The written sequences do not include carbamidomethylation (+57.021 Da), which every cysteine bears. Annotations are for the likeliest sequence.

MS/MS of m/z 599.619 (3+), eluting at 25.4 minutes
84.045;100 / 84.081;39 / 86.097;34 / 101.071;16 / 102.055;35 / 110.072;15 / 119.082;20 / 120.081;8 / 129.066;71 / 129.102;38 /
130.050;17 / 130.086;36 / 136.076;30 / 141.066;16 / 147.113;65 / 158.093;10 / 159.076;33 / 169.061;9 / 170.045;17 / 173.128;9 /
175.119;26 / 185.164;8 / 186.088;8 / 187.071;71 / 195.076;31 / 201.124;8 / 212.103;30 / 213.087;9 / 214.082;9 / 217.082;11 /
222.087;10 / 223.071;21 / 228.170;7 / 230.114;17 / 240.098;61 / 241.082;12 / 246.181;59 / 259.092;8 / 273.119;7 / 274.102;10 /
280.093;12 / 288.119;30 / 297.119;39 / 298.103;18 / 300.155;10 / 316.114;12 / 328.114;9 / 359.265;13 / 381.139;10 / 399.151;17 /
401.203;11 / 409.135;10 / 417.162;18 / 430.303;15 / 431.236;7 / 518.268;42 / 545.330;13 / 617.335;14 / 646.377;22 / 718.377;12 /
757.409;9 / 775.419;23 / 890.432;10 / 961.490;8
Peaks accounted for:
* 175.119 = y(1)
* 431.236 = y(4)
* 518.268 = y(5)
* 617.335 = y(6)
* 718.377 = y(7)
* 890.432 = y(9)
* 230.114 = b(2)
* 158.093 = y(1)-NH3
* 212.103 = b(2)-H2O
* 213.087 = b(2)-NH3
* 84.045 = E-H2O immonium
* 101.071 = Q immonium
* 102.055 = E immonium
* 136.076 = Y immonium
Sequence: TQQGYEVTGDTVSNAAR, probability 90%
PTMs: none
Chemical formula: C73H117N23O30
Calculated monoisotopic mass: 1795.8337 Da
Explained intensity: 25%
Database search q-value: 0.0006
Residues whose order the peaks leave open: T1-Q2, Q3-T8, G9-D10, N14-A16

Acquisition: Proteolysis was carried out with trypsin. Peptide fragmentation: HCD.